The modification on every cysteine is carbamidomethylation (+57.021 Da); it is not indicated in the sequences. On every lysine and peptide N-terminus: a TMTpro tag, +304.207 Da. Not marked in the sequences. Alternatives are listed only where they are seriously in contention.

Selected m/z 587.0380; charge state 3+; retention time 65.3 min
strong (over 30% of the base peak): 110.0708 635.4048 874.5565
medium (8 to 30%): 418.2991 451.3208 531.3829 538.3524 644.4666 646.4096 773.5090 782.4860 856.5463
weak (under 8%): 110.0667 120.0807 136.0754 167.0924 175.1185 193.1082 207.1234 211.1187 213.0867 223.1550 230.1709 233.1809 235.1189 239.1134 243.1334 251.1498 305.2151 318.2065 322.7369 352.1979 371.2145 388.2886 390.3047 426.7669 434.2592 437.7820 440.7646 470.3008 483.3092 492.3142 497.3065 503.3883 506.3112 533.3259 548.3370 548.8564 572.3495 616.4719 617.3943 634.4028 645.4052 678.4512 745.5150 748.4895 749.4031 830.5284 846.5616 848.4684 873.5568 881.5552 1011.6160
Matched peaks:
  451.3208 y1
  538.3524 y2
  635.4048 y3
  318.2065 y3^2
  748.4895 y4
  418.2991 b1
  531.3829 b2
  644.4666 b3
  773.5090 b4
  874.5565 b5
  1011.6160 b6
  506.3112 b6^2
  617.3943 y3-18
  856.5463 b5-18
  497.3065 b6-18^2
  390.3047 a1
  503.3883 a2
  616.4719 a3
  745.5150 a4
  846.5616 a5
  211.1187 internal TH-28
  223.1550 internal HL-28
  239.1134 internal TH
  243.1334 internal LE
  251.1498 internal HL
  352.1979 internal THL
  110.0708 imm(H)
  305.2151 whole tag
Best hit: LLLETHLPSK
Certainty: near certain, 99%
PTMs: only the fixed ones; Chemical formula: C69[13C]14H141N15[15N]4O21; Intensity explained: 80%; Source protein: Nucleolar protein 56 (NOP56, O00567); Location: 78-87; Taxon: Homo sapiens; Stretches of unproven order: none
Probable co-eluting peptide: EVLPHVPLGVIQR (3+, m/z 587.69): y1 175.1185, b2 533.3259, y5 572.3495, b3 646.4096, y7 782.4860, y8 881.5552

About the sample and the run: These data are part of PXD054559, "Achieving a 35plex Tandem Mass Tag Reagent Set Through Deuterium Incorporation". The specimen is from Homo sapiens. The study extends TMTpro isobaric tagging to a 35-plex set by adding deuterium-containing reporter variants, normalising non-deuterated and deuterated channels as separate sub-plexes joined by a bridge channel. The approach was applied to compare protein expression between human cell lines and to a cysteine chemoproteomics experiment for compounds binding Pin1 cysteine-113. Digestion enzyme: trypsin. These are HCD spectra.